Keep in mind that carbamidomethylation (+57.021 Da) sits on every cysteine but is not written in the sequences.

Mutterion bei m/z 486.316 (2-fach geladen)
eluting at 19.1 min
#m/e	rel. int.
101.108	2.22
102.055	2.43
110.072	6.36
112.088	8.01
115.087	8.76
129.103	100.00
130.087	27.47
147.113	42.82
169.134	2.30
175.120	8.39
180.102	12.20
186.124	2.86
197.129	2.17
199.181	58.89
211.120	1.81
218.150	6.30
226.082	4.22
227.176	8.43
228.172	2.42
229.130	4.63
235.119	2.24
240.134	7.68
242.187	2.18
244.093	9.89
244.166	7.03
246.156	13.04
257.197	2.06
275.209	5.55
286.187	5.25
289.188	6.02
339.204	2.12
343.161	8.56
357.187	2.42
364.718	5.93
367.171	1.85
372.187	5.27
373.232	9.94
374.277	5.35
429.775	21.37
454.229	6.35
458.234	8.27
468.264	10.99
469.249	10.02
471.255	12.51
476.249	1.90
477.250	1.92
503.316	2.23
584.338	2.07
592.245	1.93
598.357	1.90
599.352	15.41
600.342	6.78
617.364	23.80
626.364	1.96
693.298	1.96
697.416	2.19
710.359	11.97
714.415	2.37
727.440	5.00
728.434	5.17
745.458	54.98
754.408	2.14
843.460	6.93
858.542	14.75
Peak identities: imm(K) at 101.108, imm(E) at 102.055, y1-H2O at 129.103, y1-NH3 at 130.087, y1 at 147.113, a2 at 199.181, int. NE-H2O at 226.082, b2 at 227.176, int. VK at 228.172, int. IK at 242.187, int. NE at 244.093, y2-H2O at 257.197, y2 at 275.209, int. NEV at 343.161, y6-NH3(2+) at 364.718, int. KNE at 372.187, y6(2+) at 373.232, y3 at 374.277, y7(2+) at 429.775, int. KNEV at 471.255, y4 at 503.316, b5 at 598.357, y5-H2O at 599.352, y5-NH3 at 600.342, y5 at 617.364, y6-NH3 at 728.434, y6 at 745.458, y7 at 858.542
Peptide: IIKNEVKK
Chance of being right: 99%
Modifications: none | Chemical formula: C44H82N12O12 | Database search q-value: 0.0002 | From protein: Large ribosomal subunit protein eL14 (RPL14, P50914) | Position in protein: 122-129 | Protein's organism: Homo sapiens | Measured neutral mass: 970.617 Da

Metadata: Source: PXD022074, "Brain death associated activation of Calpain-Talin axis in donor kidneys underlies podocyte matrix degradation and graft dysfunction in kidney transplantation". Sampled organism(s): Homo sapiens. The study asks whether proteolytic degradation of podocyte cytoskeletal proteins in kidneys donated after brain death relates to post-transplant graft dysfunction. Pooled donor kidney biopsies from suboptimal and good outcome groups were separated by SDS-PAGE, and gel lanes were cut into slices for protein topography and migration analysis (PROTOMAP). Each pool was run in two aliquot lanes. Recorded for this sample: run type: fraction series; material: kidney cortex biopsy, pooled; fraction: gel slice 19. Proteins were digested with trypsin. Analysis was carried out on Q Exactive HF.